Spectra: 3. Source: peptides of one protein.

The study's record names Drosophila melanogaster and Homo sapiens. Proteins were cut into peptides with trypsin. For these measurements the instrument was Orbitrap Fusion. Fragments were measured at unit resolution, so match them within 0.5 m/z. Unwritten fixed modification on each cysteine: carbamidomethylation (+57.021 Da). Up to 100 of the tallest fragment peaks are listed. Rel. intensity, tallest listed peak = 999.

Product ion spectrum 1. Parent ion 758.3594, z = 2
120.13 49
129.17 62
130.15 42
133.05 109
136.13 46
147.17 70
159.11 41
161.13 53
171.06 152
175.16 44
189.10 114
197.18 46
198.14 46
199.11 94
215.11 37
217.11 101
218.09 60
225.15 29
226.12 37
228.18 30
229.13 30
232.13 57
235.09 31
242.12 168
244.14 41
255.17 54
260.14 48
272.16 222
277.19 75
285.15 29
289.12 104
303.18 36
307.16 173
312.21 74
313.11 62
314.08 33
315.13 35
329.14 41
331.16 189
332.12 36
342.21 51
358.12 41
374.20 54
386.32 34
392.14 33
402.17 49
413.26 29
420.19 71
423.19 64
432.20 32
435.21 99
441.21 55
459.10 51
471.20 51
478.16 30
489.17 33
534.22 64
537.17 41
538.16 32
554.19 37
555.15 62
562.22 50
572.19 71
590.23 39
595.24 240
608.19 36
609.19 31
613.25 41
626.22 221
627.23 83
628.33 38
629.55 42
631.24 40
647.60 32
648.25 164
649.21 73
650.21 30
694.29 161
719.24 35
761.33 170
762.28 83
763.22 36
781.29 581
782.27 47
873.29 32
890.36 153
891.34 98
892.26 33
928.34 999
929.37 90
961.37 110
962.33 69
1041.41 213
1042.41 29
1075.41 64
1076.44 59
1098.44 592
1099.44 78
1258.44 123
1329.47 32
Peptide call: [Gln->pyro-Glu]-QLSENAEINNLCK
Probability correct: 99%
Peak assignments: 147.17 is y1; 225.15 is b2; 289.12 is y2-18; 307.16 is y2; 312.21 is b3; 402.17 is y3-18; 420.19 is y3; 423.19 is b4-18; 441.21 is b4; 534.22 is y4; 537.17 is b5-18; 555.15 is b5; 608.19 is b6-18; 626.22 is b6; 627.23 is b6 isotope; 631.24 is y5-17; 648.25 is y5; 649.21 is y5 isotope; 761.33 is y6; 762.28 is y6 isotope; 890.36 is y7; 891.34 is y7 isotope; 961.37 is y8; 962.33 is y8 isotope; 1075.41 is y9

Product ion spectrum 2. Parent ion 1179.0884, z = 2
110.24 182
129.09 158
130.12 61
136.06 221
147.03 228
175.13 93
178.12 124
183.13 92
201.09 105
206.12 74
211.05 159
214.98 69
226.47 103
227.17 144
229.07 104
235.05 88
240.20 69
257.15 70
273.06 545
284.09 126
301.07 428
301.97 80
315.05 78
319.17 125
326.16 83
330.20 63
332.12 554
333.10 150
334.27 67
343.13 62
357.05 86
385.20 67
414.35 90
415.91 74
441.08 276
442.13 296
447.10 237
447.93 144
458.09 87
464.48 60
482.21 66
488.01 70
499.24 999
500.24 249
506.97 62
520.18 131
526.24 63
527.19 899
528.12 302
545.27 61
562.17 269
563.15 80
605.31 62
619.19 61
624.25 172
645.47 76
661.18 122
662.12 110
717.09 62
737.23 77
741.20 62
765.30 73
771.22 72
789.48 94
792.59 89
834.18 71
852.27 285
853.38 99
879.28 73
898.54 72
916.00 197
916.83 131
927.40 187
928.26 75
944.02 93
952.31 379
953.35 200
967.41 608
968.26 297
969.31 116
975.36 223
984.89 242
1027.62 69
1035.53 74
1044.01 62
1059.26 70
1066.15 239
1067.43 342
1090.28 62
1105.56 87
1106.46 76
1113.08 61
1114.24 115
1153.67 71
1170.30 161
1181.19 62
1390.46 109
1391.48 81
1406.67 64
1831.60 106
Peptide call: LIYHPLDDPLLDYQVDDGQK
Probability correct: 99%
Peak assignments: 129.09 is y1-18; 136.06 is immonium Y; 147.03 is y1; 227.17 is b2; 257.15 is y2-18; 315.05 is y3-17; 332.12 is y3; 447.10 is y4; 499.24 is a4; 527.19 is b4; 528.12 is b4 isotope; 545.27 is y5-17; 562.17 is y5; 563.15 is y5 isotope; 624.25 is b5; 661.18 is y6; 737.23 is b6; 771.22 is y7-18; 789.48 is y7; 852.27 is b7; 853.38 is b7 isotope; 898.54 is b15^2+; 916.00 is y16^2+; 952.31 is y8; 953.35 is y8 isotope; 967.41 is b8; 968.26 is b8 isotope; 975.36 is y17-18^2+; 984.89 is y17^2+; 1066.15 is y18^2+; 1067.43 is y9; 1170.30 is prec-18^2+

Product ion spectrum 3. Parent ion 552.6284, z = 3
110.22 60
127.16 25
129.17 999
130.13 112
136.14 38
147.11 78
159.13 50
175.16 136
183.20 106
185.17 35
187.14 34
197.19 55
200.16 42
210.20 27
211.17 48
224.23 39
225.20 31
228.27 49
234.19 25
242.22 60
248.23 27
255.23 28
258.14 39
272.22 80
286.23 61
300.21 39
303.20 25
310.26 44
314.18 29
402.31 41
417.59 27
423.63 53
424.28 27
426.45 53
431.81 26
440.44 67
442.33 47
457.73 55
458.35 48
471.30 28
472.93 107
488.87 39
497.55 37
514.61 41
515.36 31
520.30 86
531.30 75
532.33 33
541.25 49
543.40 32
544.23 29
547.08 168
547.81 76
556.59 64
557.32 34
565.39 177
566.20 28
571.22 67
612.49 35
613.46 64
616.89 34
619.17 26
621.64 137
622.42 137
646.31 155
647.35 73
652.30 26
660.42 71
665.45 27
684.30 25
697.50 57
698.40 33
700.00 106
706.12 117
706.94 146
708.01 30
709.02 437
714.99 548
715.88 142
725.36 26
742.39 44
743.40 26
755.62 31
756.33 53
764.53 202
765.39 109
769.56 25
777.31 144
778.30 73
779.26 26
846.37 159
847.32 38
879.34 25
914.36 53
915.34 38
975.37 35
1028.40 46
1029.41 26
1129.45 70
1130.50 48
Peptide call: KVWLTNHMDEVKR
Probability correct: 99%
Peak assignments: 159.13 is immonium W; 175.16 is y1; 200.16 is a2; 228.27 is b2; 303.20 is y2; 402.31 is y3; 531.30 is y4; 532.33 is y4 isotope; 565.39 is y9^2+; 621.64 is y10^2+; 646.31 is y5; 647.35 is y5 isotope; 714.99 is y11^2+; 742.39 is b6; 743.40 is b6 isotope; 764.53 is y12^2+; 777.31 is y6; 778.30 is y6 isotope; 879.34 is b7; 914.36 is y7; 915.34 is y7 isotope; 1028.40 is y8; 1029.41 is y8 isotope; 1129.45 is y9; 1130.50 is y9 isotope

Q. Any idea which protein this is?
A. DNA topoisomerase 2 (Top2, P15348, Drosophila melanogaster).

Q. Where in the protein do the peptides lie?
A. QLSENAEINNLCK (480-492), KVWLTNHMDEVKR (642-654), LIYHPLDDPLLDYQVDDGQK (796-815).

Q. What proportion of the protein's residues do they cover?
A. 3% of the sequence (46 out of 1447 residues).